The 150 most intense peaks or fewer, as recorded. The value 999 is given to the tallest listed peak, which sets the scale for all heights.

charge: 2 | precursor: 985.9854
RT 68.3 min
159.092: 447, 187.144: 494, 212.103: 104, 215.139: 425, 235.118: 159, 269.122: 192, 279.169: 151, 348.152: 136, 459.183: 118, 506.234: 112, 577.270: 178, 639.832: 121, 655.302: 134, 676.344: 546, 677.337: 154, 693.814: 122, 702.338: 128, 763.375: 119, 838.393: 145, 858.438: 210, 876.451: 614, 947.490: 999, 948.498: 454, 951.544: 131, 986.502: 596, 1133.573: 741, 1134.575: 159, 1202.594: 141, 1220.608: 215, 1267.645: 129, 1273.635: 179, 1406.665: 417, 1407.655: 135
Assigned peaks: 279.169 [y2], 838.393 [y8], 506.234 [b5], 577.270 [b6], 676.344 [b7], 763.375 [b8], 876.451 [b9], 947.490 [b10], 1133.573 [b11], 1220.608 [b12], 1406.665 [b14], 858.438 [b9-H2O], 1202.594 [b12-H2O], 1273.635 [b13-H2O], 187.144 [TL-CO internal], 215.139 [TL internal], 235.118 [PH internal], 159.092 [imm. W], 948.498 [b10 13C], 1134.575 [b11 13C]
Proposed peptide: AAEPHAVSLAWSADGQTLF
P(correct): 0.99
Calculated monoisotopic mass: 1969.9534 Da
Precursor error: +1.4 ppm
Explained intensity: 76%
Bond coverage: 10 of 18
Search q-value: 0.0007
Protein match: Small ribosomal subunit protein RACK1 (ASC1, P38011)
Organism: Saccharomyces cerevisiae
Observed mass: 1969.956 Da
Specificity: one end was not made by the enzyme

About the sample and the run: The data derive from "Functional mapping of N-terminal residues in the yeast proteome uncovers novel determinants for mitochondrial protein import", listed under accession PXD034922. The sample derives from Saccharomyces cerevisiae. The sample: strain: BY4741; material: cells; genotype: NAT3-protein A tagged; treatment: bait Nat3p (NatB); extract: IgG affinity purification of translating ribosomes (sel-TRAP). Proteolysis: trypsin. Mass spectrometer Q Exactive, fragmentation HCD.